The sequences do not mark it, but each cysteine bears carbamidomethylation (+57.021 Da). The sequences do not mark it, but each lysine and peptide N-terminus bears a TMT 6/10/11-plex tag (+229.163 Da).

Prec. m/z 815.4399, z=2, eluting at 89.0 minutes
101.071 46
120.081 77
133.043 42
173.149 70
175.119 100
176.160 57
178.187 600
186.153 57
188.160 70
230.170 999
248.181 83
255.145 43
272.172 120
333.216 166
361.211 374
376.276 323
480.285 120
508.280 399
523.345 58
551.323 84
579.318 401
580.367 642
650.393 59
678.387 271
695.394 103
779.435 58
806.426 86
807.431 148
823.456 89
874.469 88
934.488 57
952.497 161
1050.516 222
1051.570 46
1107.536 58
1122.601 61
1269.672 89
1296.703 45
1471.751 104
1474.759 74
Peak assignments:
101.071: Imm-Q
120.081: Imm-F
230.170: tag ion
333.216: a1
361.211: b1
376.276: y1
480.285: a2
508.280: b2
523.345: y2
551.323: a3
579.318: b3
580.367: y3
650.393: a4
678.387: b4
695.394: y4
779.435: a5
807.431: b5
823.456: y5
934.488: y6-H2O
952.497: y6
1050.516: b7
1051.570: y7
1107.536: b8
1122.601: y8
1269.672: y9
Match: MFAVEQDGFK, 0.99
PTMs: only the fixed ones
Protein match: Nidogen-1 (NID1, P14543)
Position in protein: 497-506
Protein's organism: Homo sapiens

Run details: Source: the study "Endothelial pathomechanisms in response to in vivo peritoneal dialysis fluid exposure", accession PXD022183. The sample material stems from Homo sapiens. Peptides were produced with trypsin as the protease. Fragmentation by HCD; spectra measured on Q Exactive.